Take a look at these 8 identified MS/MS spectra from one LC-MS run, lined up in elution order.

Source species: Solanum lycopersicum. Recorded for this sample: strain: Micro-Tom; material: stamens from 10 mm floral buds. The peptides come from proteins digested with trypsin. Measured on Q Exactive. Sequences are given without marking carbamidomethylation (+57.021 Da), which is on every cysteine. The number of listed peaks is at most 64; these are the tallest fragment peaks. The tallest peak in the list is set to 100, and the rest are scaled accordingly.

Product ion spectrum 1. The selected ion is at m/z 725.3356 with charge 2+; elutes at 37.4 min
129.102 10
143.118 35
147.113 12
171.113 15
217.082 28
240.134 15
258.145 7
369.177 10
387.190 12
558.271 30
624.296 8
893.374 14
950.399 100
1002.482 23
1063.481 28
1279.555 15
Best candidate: GISEIGGNSNCDVK
Reliability: 0.90
Marked peaks: y1-H2O (129.10), a2 (143.12), y1 (147.11), b2 (171.11), int SE (217.08), b3-H2O (240.13), b3 (258.15), b4-H2O (369.18), b4 (387.19), y8 (893.37), y9 (950.40), y10 (1063.48), y12 (1279.56)

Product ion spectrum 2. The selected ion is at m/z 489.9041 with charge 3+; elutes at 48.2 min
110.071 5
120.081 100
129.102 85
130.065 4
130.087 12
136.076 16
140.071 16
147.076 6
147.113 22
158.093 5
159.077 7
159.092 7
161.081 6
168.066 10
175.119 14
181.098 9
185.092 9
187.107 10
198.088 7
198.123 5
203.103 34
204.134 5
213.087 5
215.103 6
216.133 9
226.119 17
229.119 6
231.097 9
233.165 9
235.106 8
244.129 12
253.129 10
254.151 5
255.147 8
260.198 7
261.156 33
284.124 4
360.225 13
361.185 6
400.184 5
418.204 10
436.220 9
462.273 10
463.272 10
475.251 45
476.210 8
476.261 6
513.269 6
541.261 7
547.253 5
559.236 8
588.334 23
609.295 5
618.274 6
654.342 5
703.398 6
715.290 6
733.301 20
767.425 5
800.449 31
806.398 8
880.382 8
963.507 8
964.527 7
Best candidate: SSKDAEDFIDVNK
Reliability: 0.99
Marked peaks: immonium F (120.08), y1-H2O (129.10), y1-NH3 (130.09), a2 (147.08), y1 (147.11), y2-NH3 (244.13), y2 (261.16), y3 (360.23), b4-H2O (400.18), y4 (475.25), y5 (588.33), b6 (618.27), b7-H2O (715.29), b7 (733.30)

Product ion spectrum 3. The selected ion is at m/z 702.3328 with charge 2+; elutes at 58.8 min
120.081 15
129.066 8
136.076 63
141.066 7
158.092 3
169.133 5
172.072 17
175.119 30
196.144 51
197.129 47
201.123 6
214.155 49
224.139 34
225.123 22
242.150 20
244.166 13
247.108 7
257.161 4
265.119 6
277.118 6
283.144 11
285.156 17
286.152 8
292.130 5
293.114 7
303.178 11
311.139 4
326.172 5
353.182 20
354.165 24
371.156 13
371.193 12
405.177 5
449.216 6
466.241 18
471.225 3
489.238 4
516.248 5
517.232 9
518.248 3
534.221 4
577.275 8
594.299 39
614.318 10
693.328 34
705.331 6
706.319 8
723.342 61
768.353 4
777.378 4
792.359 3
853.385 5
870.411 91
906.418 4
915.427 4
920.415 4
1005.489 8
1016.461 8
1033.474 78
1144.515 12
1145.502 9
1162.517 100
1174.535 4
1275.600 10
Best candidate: QLEYFEQYQR
Reliability: 0.99
Marked peaks: immonium F (120.08), immonium Y (136.08), y1-NH3 (158.09), y1 (175.12), a2 (214.16), b2-H2O (224.14), b2-NH3 (225.12), b2 (242.15), int EY-CO (265.12), int FE (277.12), int YF-CO (283.14), y2-NH3 (286.15), int QY (292.13), int EY (293.11), y2 (303.18), int YF (311.14), b3-H2O (353.18), b3-NH3 (354.17), b3 (371.19), int FEQ (405.18), y3-NH3 (449.22), y3 (466.24), b4-H2O (516.25), y4-NH3 (577.28), y4 (594.30), precursor-H2O++ (693.33), y5-H2O (705.33), y5-NH3 (706.32), y5 (723.34), b6-H2O (792.36), y6-NH3 (853.39), y6 (870.41), b7-H2O (920.42), y7 (1033.47), y8-H2O (1144.52), y8 (1162.52), y9 (1275.60)
Likely interfering peptide: GNLIVEYPGTDPK, charge 2, m/z 701.86; its peaks: b2 (172.07), y2 (244.17), b3 (285.16), y6 (614.32), y7 (777.38), y8 (906.42), y9 (1005.49)

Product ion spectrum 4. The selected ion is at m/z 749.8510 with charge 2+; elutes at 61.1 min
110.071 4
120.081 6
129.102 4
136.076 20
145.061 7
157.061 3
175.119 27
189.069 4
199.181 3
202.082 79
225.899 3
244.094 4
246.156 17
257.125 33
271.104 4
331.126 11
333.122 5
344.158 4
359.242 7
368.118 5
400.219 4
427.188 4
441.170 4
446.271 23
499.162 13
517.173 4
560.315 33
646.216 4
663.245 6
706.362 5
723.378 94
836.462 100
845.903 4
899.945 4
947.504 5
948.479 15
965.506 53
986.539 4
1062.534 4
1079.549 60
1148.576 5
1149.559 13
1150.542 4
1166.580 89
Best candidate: SGGMSNELYNSIAR
Reliability: 0.99
Marked peaks: immonium Y (136.08), b2 (145.06), y1 (175.12), int GM (189.07), b3 (202.08), int NE (244.09), y2 (246.16), int SNE (331.13), b4 (333.12), y3 (359.24), y4 (446.27), b6-NH3 (517.17), y5 (560.32), b7-NH3 (646.22), b7 (663.25), y6 (723.38), y7 (836.46), y8-NH3 (948.48), y8 (965.51), y9 (1079.55), y10-H2O (1148.58), y10-NH3 (1149.56), y10 (1166.58)

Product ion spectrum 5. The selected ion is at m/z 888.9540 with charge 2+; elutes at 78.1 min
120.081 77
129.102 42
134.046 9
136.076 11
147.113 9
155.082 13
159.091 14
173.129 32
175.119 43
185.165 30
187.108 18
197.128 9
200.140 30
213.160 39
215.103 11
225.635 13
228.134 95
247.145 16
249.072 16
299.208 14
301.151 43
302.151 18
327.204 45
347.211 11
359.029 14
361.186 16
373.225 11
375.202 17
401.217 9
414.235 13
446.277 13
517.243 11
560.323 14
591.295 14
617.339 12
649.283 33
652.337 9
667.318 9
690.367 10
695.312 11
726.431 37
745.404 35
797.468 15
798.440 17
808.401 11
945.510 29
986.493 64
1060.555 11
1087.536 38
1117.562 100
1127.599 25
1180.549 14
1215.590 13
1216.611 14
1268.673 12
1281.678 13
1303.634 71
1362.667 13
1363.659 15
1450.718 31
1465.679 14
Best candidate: GGIVFWGDTVGAGHIYK
Reliability: 0.99
Marked peaks: immonium F (120.08), y1-H2O (129.10), immonium Y (136.08), y1 (147.11), immonium W (159.09), int IV-CO (185.17), a3 (200.14), int IV (213.16), b3 (228.13), int VF (247.15), a4 (299.21), b4 (327.20), y4 (560.32), y5 (617.34), y12++ (652.34), y7 (745.40), y9 (945.51), y10 (1060.56), y11 (1117.56), y12 (1303.63), y13 (1450.72)

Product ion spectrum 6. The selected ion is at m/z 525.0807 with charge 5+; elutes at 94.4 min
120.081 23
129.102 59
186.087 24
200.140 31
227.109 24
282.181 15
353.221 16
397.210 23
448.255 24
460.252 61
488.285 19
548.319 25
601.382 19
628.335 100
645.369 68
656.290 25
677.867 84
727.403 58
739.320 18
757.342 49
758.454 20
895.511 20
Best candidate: DAKDPETLANLVVCSLHLGKPSTR
Reliability: 0.90
Marked peaks: int AN (186.09), int AK (200.14), y8++ (448.26), y4 (460.25), y10++ (548.32), y11++ (628.34), y6 (645.37), b6 (656.29), y12++ (677.87), y13++ (727.40), b7-H2O (739.32), b7 (757.34), y7 (758.45), y8 (895.51)

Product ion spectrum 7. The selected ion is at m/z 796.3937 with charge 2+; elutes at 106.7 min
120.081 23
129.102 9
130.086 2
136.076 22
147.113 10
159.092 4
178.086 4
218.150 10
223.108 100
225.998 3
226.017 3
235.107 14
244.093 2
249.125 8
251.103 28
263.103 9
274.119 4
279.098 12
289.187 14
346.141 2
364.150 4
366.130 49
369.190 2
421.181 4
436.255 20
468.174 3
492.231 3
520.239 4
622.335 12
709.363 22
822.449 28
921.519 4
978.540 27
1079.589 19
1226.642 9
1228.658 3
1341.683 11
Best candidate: SYDFTGVISWFAAK
Reliability: 0.99
Marked peaks: immonium F (120.08), y1-H2O (129.10), y1-NH3 (130.09), immonium Y (136.08), y1 (147.11), immonium W (159.09), y2 (218.15), a2 (223.11), int DF-CO (235.11), int FT (249.13), b2 (251.10), int DF (263.10), int SW (274.12), int YD (279.10), y3 (289.19), int DFT-H2O (346.14), int DFT (364.15), b3 (366.13), y4 (436.26), y5 (622.34), y6 (709.36), y7 (822.45), y8 (921.52), y9 (978.54), y10 (1079.59), y12 (1341.68)

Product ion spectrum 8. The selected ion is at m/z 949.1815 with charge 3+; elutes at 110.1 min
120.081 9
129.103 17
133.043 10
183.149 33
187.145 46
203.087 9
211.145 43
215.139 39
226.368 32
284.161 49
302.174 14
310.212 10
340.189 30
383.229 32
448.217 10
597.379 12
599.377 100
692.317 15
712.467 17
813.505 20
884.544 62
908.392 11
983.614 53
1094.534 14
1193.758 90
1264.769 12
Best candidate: TISVPTGTSFTSEICAPLVATLPLEIK
Reliability: 0.90
Marked peaks: immonium F (120.08), y1-H2O (129.10), immonium C(cam) (133.04), int PL-CO (183.15), a2 (187.15), int PL (211.15), b2 (215.14), b3-H2O (284.16), b3 (302.17), int PLV (310.21), int PLE (340.19), b4-H2O (383.23), y11++ (597.38), y5 (599.38), y6 (712.47), y7 (813.51), y8 (884.54), y9 (983.61), y11 (1193.76), y12 (1264.77)